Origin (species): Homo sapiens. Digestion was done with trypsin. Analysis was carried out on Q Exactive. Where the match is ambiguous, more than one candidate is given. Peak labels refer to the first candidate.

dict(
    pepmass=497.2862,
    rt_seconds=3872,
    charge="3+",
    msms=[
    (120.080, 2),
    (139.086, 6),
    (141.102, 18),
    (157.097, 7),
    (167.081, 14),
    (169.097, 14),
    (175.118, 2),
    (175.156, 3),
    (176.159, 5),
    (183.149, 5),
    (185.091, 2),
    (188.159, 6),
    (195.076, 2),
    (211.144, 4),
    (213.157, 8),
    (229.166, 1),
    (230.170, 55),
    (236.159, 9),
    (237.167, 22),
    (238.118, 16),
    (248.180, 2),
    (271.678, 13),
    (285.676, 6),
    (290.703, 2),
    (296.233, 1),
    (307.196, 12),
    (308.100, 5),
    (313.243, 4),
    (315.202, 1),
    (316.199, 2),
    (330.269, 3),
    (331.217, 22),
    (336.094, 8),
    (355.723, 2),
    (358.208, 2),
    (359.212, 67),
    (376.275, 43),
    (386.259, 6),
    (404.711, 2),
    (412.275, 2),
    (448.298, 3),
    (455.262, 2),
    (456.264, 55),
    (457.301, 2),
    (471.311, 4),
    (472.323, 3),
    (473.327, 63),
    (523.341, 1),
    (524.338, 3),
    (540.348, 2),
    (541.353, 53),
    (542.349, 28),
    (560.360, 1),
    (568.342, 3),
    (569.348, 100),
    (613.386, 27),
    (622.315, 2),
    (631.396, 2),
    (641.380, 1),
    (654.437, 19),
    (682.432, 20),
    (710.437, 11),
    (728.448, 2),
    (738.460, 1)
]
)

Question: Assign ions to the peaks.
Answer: 141.10 internal PA-CO, 169.10 internal PA, 183.15 internal PL-CO, 211.14 internal PL, 230.17 tag ion, 237.17 y2++, 271.68 y3-H3PO4++, 307.20 y4-H3PO4++, 331.22 a1, 336.09 internal PAS(ph), 355.72 y5-H3PO4++, 359.21 b1, 376.28 y1, 404.71 y5++, 456.26 b2, 473.33 y2, 541.35 a3, 542.35 y3-H3PO4, 569.35 b3, 613.39 y4-H3PO4, 622.32 y3-H2O, 654.44 a4, 682.43 b4, 710.44 y5-H3PO4

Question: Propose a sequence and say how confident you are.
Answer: (tmt)-EPLIPAS(ph)PK(tmt)
Estimated confidence: 0.99